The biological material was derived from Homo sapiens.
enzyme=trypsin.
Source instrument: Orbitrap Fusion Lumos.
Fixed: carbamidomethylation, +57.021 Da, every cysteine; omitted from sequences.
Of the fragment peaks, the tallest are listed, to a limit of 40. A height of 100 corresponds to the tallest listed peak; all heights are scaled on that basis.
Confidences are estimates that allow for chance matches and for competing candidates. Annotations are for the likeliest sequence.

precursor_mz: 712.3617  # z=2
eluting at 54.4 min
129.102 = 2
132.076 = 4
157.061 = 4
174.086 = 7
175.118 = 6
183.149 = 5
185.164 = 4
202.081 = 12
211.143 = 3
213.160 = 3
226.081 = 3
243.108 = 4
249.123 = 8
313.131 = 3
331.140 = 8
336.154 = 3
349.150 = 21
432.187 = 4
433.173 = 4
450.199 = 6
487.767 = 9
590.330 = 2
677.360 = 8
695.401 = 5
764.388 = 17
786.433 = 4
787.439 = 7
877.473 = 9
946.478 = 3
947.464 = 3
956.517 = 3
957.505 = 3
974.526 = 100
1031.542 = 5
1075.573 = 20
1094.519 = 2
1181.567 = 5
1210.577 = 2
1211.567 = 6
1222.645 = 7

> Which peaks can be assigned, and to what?
y1 +R 175.12, y5 590.33, y6 +S 677.36, y7 +S 764.39, y8 +L 877.47, y9 +P 974.53, y9²⁺ 487.77, y10 +T 1075.57, y11 +F 1222.65, b2 +NS 202.08, b3 +F 349.15, b4 +T 450.20, y9-H2O 956.52, y9-NH3 957.51, b3-H2O 331.14, b4-H2O 432.19, b4-NH3 433.17, a2 174.09, int(PL-CO) 183.15, int(PL) 211.14, int(FT) 249.12, int(SFT) 336.15

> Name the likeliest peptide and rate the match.
1. NSFTPLSSSNTIR (prob. 99%)

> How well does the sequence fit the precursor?
Theory gives m/z 712.3624; the error is then -1.0 ppm.

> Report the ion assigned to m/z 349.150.
The annotation at m/z 349.150 is b3, which stands for the first 3 residues (NSF), charge 1+.